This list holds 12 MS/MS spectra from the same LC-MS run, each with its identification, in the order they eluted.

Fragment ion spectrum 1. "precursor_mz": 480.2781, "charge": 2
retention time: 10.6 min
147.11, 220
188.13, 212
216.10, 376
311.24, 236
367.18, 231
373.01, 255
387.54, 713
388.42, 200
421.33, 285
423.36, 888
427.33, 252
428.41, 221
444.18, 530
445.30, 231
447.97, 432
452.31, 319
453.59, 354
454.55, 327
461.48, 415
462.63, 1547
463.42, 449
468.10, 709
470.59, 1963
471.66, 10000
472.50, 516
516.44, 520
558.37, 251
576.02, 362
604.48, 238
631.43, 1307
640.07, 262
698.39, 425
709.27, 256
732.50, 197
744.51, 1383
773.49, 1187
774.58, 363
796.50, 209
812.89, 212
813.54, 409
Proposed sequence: NTIDKLQK (99%)
Precursor error: -3.2 ppm
Explained intensity: 56%
Order not fixed by the main ion series: K5-Q7
Interpreted peaks:
147.11 → y1+ +K
516.44 → y4+ +KLQ
631.43 → y5+ +D
744.51 → y6+ +I
423.36 → y7++ +T
216.10 → b2+ +NT
444.18 → b4+ +ID
813.54 → b7+ +KLQ
311.24 → b3-H2O+
427.33 → b4-NH3+
796.50 → b7-NH3+
188.13 → a2+
471.66 → precursor-H2O++

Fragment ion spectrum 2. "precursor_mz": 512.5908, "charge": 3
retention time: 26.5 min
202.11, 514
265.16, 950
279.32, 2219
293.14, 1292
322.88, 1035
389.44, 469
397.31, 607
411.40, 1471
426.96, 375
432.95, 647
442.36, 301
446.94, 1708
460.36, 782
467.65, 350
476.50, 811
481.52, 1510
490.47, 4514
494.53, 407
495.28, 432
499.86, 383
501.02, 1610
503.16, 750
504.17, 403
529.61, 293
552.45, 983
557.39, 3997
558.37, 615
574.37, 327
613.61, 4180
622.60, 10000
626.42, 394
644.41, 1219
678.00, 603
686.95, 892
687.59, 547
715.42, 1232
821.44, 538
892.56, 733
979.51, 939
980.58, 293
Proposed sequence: YEGRFPAASPAAGNK (99%)
Precursor error: -1.5 ppm
Explained intensity: 81%
Order not fixed by the main ion series: G3-A7, A12-K15
Interpreted peaks:
460.36 → y5+
557.39 → y6+ +P
279.32 → y6++
644.41 → y7+ +S
322.88 → y7++
715.42 → y8+ +A
622.60 → y13++
686.95 → y14++ +E
293.14 → b2+ +YE
821.44 → b7+
411.40 → b7++
892.56 → b8+ +A
446.94 → b8++
979.51 → b9+ +S
490.47 → b9++
574.37 → b11++ +PA
626.42 → y7-H2O+
613.61 → y13-H2O++
678.00 → y14-H2O++
481.52 → b9-H2O++
265.16 → a2+
558.37 → y6+ iso1
980.58 → b9+ iso1

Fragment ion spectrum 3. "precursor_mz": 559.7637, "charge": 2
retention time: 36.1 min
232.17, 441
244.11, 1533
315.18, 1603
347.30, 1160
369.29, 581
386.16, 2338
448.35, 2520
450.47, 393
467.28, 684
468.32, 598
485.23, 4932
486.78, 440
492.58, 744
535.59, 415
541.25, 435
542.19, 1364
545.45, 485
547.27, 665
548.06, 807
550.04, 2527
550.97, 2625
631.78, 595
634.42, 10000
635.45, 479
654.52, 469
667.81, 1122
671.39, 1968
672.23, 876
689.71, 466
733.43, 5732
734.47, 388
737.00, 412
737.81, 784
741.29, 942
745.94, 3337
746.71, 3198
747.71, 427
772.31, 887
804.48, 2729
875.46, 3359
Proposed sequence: DQAAVWTDGR (99%)
Precursor error: -2.1 ppm
Explained intensity: 68%
Order not fixed by the main ion series: D1-Q2, G9-R10
Interpreted peaks:
232.17 → y2+ +GR
347.30 → y3+ +D
448.35 → y4+ +T
634.42 → y5+ +W
733.43 → y6+ +V
804.48 → y7+ +A
875.46 → y8+ +A
244.11 → b2+ +DQ
315.18 → b3+ +A
386.16 → b4+ +A
485.23 → b5+ +V
671.39 → b6+ +W
772.31 → b7+ +T
369.29 → b4-NH3+
467.28 → b5-H2O+
550.97 → precursor-H2O++
635.45 → y5+ iso1
672.23 → b6+ iso1
734.47 → y6+ iso1

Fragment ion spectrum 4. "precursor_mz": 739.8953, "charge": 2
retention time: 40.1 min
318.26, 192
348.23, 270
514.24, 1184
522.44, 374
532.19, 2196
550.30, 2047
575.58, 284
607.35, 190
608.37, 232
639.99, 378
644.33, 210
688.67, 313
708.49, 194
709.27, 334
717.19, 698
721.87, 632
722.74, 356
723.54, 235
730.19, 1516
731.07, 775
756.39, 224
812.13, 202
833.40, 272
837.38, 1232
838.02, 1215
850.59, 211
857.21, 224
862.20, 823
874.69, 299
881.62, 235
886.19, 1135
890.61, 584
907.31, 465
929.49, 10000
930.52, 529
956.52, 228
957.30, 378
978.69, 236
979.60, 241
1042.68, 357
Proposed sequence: YATTIPTSINAQAK (90%)
Precursor error: -1.1 ppm
Explained intensity: 51%
Order not fixed by the main ion series: Y1-T4, P6-S8, I9-K14
Interpreted peaks:
644.33 → y6+
929.49 → y9+ +PTS
1042.68 → y10+ +I
550.30 → b5+
514.24 → y5-NH3+
318.26 → b3-H2O+
532.19 → b5-H2O+

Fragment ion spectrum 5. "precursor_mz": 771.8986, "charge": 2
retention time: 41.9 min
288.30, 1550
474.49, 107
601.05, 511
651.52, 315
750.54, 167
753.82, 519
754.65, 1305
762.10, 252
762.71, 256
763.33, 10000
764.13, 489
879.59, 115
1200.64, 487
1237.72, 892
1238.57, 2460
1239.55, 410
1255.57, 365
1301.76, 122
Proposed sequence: QLTPSHEYIADLR (99%)
Precursor error: -0.8 ppm
Explained intensity: 86%
Order not fixed by the main ion series: Q1-L2, P4-H6, Y8-I9, A10-D11, L12-R13
Interpreted peaks:
288.30 → y2+ +LR
474.49 → y4+ +AD
750.54 → y6+ +YI
879.59 → y7+ +E
1200.64 → y10+ +PSH
601.05 → y10++
1301.76 → y11+ +T
651.52 → y11++
1255.57 → b11+
1237.72 → b11-H2O+
1238.57 → b11-NH3+
763.33 → precursor-H2O++
1239.55 → b11-NH3+ iso1

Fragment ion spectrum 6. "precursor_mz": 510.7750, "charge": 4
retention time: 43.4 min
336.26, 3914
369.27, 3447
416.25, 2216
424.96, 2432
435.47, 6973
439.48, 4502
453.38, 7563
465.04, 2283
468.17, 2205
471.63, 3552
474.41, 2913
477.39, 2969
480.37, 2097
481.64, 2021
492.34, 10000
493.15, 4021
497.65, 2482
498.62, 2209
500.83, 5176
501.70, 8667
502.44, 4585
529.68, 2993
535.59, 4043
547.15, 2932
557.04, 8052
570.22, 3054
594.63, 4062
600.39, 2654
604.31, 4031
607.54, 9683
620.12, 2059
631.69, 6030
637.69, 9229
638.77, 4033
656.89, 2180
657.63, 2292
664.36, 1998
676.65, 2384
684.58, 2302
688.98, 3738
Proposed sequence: VLHGEQYTELYKPLPPR (90%)
Precursor error: -6.4 ppm
Explained intensity: 26%
Order not fixed by the main ion series: V1-Q6, L10-L14, P15-R17
Interpreted peaks:
369.27 → y3+ +PPR
492.34 → y8++
557.04 → y9++ +E
607.54 → y10++ +T
688.98 → y11++ +Y
664.36 → b6+
465.04 → b8++ +YT
529.68 → b9++ +E

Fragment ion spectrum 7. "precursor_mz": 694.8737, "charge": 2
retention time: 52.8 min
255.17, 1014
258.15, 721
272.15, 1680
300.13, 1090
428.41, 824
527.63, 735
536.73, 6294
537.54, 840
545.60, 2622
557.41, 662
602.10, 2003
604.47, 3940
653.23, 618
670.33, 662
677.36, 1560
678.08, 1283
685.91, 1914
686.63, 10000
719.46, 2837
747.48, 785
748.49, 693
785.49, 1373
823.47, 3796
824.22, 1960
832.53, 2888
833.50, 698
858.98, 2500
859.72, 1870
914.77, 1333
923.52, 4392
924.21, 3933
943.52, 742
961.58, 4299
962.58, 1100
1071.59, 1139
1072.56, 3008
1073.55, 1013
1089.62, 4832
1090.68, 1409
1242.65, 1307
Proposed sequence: WLQELDSLKEK (99%)
Precursor error: -1.4 ppm
Explained intensity: 50%
Order not fixed by the main ion series: S7-E10
Interpreted peaks:
604.47 → y5+
719.46 → y6+ +D
832.53 → y7+ +L
961.58 → y8+ +E
1089.62 → y9+ +Q
545.60 → y9++
602.10 → y10++ +L
300.13 → b2+ +WL
428.41 → b3+ +Q
557.41 → b4+ +E
670.33 → b5+ +L
785.49 → b6+ +D
1242.65 → b10+
258.15 → y2-H2O+
943.52 → y8-H2O+
1071.59 → y9-H2O+
1072.56 → y9-NH3+
653.23 → b5-NH3+
272.15 → a2+
685.91 → precursor-H2O++
833.50 → y7+ iso1
962.58 → y8+ iso1
1073.55 → y9-NH3+ iso1
1090.68 → y9+ iso1

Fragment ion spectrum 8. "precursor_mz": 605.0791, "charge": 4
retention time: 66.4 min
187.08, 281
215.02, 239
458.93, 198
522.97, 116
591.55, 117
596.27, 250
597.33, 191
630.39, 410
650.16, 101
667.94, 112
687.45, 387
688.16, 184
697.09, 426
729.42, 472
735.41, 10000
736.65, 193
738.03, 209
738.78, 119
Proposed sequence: DVDSLVWKTPEGIEIKPVYTK (90%)
Precursor error: -0.7 ppm
Explained intensity: 82%
Order not fixed by the main ion series: D1-V2, S4-K8, P10-I15, K16-K21
Interpreted peaks:
735.41 → y6+
687.45 → y12++
738.03 → y13++ +T
697.09 → y18+++
215.02 → b2+ +DV
187.08 → a2+

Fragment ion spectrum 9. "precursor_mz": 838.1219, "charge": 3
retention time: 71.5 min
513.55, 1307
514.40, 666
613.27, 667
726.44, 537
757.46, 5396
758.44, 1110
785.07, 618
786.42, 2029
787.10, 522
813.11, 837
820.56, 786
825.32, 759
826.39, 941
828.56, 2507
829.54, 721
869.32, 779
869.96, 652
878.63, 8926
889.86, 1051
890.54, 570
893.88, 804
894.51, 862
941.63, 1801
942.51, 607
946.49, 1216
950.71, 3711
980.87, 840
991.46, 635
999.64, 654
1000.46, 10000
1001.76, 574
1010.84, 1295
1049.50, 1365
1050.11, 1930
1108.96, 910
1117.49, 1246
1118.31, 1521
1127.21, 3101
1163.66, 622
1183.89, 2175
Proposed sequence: LMPVKQEVDMSSLILAPM[Oxidation]PGVLK (90%)
Precursor error: -3.0 ppm
Explained intensity: 65%
Order not fixed by the main ion series: L1-E7, V8-I14, P17-M18, G20-V21
Interpreted peaks:
513.55 → y5+
757.46 → y7+ +PM[Oxidation]
828.56 → y8+ +A
941.63 → y9+ +L
826.39 → b7+
786.42 → b14++
878.63 → b16++ +LA
1000.46 → b18++ +PM[Oxidation]
1049.50 → b19++ +P
1127.21 → b21++ +GV
1183.89 → b22++ +L
1118.31 → b21-H2O++
758.44 → y7+ iso1
829.54 → y8+ iso1
942.51 → y9+ iso1

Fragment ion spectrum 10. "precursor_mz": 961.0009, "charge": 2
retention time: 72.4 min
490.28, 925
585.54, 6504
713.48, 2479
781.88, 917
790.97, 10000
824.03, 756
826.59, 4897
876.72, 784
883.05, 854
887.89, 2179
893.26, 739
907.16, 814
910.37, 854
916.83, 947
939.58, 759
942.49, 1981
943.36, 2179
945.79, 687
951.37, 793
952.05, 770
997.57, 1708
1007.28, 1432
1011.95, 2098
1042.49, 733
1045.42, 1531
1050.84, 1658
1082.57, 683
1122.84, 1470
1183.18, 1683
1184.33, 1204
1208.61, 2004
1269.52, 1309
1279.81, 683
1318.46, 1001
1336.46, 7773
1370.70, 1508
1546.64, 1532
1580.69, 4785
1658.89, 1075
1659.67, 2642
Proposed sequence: GVLAPLTM[Oxidation]DMYQPILSR (98%)
Precursor error: +1.2 ppm
Explained intensity: 65%
Order not fixed by the main ion series: G1-V2, P5-L6, M8-D9, P13-I14, S16-R17
Interpreted peaks:
585.54 → y5+
713.48 → y6+ +Q
1007.28 → y8+ +MY
1269.52 → y10+ +M[Oxidation]D
1370.70 → y11+ +T
1580.69 → y13+ +PL
790.97 → y13++
826.59 → y14++ +A
883.05 → y15++ +L
1045.42 → b10+
1208.61 → b11+ +Y
1336.46 → b12+ +Q
1546.64 → b14+ +PI
1659.67 → b15+ +L
781.88 → y13-H2O++
1318.46 → b12-H2O+
952.05 → precursor-H2O++

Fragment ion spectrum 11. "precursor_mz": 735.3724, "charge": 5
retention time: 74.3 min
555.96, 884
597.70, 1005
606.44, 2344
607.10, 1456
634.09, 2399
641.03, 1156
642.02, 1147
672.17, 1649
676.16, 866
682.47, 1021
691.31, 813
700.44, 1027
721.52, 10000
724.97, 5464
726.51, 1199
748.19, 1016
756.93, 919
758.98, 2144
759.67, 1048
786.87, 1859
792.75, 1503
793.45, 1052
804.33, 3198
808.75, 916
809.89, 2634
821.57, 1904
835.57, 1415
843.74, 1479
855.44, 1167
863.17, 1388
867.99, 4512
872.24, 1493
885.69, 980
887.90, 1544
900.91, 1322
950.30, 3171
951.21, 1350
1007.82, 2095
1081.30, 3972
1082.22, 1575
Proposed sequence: VAANKPDELGDTSTLFDPSVVDAIVEKHEEVYGK (90%)
Precursor error: +1.4 ppm
Explained intensity: 36%
Order not fixed by the main ion series: V1-D11, S13-T14, P18-K34
Interpreted peaks:
1007.82 → y18++
1081.30 → y19++ +F
721.52 → y19+++
555.96 → b11++
606.44 → b12++ +T
700.44 → b14++ +ST
756.93 → b15++ +L
887.90 → b17++ +FD
758.98 → y20+++ or y13++
950.30 → y17++ or y26+++

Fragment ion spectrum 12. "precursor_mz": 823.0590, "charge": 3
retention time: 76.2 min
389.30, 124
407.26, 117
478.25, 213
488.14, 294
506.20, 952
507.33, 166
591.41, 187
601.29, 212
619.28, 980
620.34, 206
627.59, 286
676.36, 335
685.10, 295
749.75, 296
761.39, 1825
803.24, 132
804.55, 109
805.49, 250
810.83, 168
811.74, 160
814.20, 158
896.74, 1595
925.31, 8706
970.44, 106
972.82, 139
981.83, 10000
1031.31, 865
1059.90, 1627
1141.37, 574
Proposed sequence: ADYGVIGFFEDGESELSKTFQK (90%)
Precursor error: -1.6 ppm
Explained intensity: 95%
Order not fixed by the main ion series: A1-D2, D11-K22
Interpreted peaks:
685.10 → y12++
749.75 → y13++ +E
896.74 → y15++ +FF
925.31 → y16++ +G
981.83 → y17++ +I
1031.31 → y18++ +V
1059.90 → y19++ +G
1141.37 → y20++ +Y
761.39 → y20+++
506.20 → b5+
619.28 → b6+ +I
676.36 → b7+ +G
970.44 → b9+ +FF
488.14 → b5-H2O+
601.29 → b6-H2O+
805.49 → b8-H2O+
478.25 → a5+
507.33 → b5+ iso1
620.34 → b6+ iso1

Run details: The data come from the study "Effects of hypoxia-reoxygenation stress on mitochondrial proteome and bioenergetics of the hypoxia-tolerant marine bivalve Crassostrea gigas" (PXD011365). Organism of origin: Magallana gigas. Conditions of this sample: material: gill mitochondria. Digestion enzyme: trypsin. Tandem mass spectra were obtained by CID. Low-resolution MS/MS; allow 0.5 m/z on fragment masses.